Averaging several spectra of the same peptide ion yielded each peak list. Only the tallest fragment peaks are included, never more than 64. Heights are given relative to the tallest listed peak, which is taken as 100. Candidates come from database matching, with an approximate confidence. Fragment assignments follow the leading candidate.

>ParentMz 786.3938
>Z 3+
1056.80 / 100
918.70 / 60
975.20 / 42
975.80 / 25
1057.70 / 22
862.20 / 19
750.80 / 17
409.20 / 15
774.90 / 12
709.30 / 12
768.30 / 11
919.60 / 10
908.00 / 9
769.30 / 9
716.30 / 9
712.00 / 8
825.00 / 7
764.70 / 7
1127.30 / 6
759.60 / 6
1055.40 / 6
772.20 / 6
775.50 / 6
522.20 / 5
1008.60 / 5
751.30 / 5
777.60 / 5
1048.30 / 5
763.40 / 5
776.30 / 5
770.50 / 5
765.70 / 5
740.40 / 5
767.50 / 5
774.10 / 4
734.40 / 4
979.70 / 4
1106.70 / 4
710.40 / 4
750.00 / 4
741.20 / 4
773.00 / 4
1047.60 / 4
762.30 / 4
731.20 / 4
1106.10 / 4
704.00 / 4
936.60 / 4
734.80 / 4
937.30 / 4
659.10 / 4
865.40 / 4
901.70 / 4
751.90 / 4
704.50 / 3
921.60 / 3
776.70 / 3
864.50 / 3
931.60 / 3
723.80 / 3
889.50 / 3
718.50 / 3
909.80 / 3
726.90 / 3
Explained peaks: 709.30 y6+, 740.40 y12++, 862.20 y14++, 918.70 y15++, 975.20 y16++, 1056.80 y17++, 409.20 b3+, 522.20 b4+, 712.00 b11++, 768.30 b12++, 710.40 y6+ iso1
Peptide: NMYIIDQYMLHLIQDFATK
Estimated confidence: 99%
Molecular formula: C108H165N25O30S2; Theoretical neutral mass: 2356.1596 Da; Share of listed intensity explained: 48%

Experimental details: Organism: Rattus norvegicus. Fragmentation type: CID. MS2 resolution: low (0.5 m/z tolerance).